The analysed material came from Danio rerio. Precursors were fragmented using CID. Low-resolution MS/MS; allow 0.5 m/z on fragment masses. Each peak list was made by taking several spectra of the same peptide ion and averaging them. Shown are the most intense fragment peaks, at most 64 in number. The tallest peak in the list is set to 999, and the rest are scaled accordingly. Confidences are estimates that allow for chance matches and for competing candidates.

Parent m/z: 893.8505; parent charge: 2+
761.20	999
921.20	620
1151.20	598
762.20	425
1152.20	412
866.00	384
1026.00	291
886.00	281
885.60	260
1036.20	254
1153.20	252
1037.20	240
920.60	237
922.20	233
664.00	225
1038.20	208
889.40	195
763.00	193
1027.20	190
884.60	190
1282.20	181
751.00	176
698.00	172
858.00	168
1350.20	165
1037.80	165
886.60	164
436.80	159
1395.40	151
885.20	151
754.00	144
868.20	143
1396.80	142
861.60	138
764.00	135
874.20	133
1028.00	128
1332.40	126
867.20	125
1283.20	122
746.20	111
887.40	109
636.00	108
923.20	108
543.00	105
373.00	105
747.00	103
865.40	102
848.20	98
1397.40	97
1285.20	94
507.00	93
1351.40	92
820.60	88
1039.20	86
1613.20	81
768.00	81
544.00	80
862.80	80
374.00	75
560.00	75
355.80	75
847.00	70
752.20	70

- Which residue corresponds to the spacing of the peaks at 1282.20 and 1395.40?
  That is a gap of 113.20, so it matches leucine or isoleucine (L/I) (residue mass 113.08).

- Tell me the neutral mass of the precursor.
  A neutral mass of 1785.686 Da follows from (m/z − 1.00728) × 2.

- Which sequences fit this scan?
  MMELMDDC(+57.02)PNLM(+15.99)DR
How sure: firm

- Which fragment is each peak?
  {"436.80": "y3", "636.00": "b5", "664.00": "y5", "698.00": "y11^2+", "751.00": "b6", "761.20": "y6", "762.20": "y6 isotope", "866.00": "b7", "884.60": "precursor-H2O^2+", "921.20": "y7", "922.20": "y7 isotope", "1026.00": "b8", "1027.20": "b8 isotope", "1036.20": "y8", "1151.20": "y9", "1152.20": "y9 isotope", "1282.20": "y10", "1283.20": "y10 isotope", "1332.40": "b11-H2O", "1350.20": "b11", "1395.40": "y11"}

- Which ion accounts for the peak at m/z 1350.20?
  Ion b11 is the peak at m/z 1350.20: the first 11 residues (MMELMDDCPNL), charge 1+.

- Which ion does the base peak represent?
  m/z 761.20 is identified as y6, representing the last 6 residues (PNLMDR), charge 1+.

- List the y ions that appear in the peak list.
  y3, y5, y6, y7, y8, y9, y10 and y11.

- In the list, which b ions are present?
  b5, b6, b7, b8 and b11.